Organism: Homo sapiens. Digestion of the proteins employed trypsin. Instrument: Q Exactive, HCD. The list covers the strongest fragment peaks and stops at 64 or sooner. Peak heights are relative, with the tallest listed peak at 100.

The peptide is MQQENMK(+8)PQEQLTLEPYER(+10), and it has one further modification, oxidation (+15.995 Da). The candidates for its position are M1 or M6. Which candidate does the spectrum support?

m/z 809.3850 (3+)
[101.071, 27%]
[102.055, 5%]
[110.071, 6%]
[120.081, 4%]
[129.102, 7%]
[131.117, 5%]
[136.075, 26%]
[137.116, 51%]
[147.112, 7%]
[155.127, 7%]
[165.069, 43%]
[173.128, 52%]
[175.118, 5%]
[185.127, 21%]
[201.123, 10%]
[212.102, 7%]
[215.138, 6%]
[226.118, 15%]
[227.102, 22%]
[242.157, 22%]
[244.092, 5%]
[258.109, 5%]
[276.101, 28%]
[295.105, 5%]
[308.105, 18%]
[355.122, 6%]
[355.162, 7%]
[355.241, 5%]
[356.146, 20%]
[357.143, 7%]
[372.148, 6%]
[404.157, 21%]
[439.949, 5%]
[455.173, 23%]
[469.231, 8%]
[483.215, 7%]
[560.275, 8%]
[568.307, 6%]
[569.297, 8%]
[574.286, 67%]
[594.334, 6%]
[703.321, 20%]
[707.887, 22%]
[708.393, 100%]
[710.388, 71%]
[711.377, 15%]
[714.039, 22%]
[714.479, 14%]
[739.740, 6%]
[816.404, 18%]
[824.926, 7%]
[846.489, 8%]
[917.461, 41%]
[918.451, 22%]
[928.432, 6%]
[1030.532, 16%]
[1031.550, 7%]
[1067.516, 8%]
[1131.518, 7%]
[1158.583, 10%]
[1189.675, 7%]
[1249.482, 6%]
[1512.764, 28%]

The peptide is M(ox)QQENMK(+8)PQEQLTLEPYER(+10), with the modification on M1. Evidence: b2 at 276.101 and b3 at 404.157. Fits M1. Does not fit M6.

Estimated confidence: secure
Assignments: 101.07 = imm Q; 102.06 = imm E; 136.08 = imm Y; 185.13 = y1; 212.10 = b2-CH4SO; 276.10 = b2; 355.16 = PQE internal; 372.15 = QEN internal; 404.16 = b3; 483.22 = PQEQ internal; 574.29 = y4; 703.32 = y5; 816.40 = y6; 824.93 = y13²⁺; 917.46 = y7; 1030.53 = y8; 1067.52 = y17-NH3²⁺; 1131.52 = y18-NH3²⁺; 1158.58 = y9; 1512.76 = y12